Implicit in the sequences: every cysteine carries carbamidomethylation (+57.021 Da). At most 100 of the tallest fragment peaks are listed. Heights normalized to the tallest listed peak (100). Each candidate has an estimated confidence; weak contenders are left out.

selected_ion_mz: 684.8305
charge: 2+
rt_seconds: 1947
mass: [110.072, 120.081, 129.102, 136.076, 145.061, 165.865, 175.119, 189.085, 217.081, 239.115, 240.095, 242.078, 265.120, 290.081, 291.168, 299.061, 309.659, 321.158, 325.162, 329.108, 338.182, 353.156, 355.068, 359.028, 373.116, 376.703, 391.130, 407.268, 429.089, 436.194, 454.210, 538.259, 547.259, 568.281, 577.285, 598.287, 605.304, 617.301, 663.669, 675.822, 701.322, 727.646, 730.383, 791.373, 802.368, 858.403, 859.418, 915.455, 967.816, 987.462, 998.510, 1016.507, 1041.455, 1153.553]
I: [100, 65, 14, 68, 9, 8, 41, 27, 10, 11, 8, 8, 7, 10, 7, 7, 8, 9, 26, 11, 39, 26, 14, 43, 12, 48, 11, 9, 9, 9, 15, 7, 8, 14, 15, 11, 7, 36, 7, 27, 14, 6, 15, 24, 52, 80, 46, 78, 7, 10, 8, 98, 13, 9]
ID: SGAHTLTYAEYR
Confidence: 99%
PTMs: none; Bond coverage: 9 of 11; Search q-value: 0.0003; Taxon: Bacillus amyloliquefaciens; Precursor neutral mass: 1367.646 Da
Explained peaks: 110.072 -> immonium H, 136.076 -> immonium Y, 145.061 -> b(2), 175.119 -> y(1), 239.115 -> int(HT), 265.120 -> int(TY), 321.158 -> y(2)-NH3, 325.162 -> a(4), 338.182 -> y(2), 353.156 -> b(4), 436.194 -> b(5)-H2O, 454.210 -> b(5), 538.259 -> y(4), 568.281 -> y(9)-H2O^2+, 577.285 -> y(9)^2+, 675.822 -> prec-H2O^2+, 701.322 -> y(5), 802.368 -> y(6), 915.455 -> y(7), 1016.507 -> y(8), 1153.553 -> y(9)

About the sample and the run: Sample species: Bacillus amyloliquefaciens. Recorded for this sample: strain: Ba168 (CGMCC 6462); material: culture supernatant proteins; medium: inorganic nitrogen medium (glucose, ammonium sulfate); time: 72 h; extract: ammonium sulfate precipitate, tryptic digest. The protein sample was treated with trypsin for digestion. Data were collected on Q Exactive.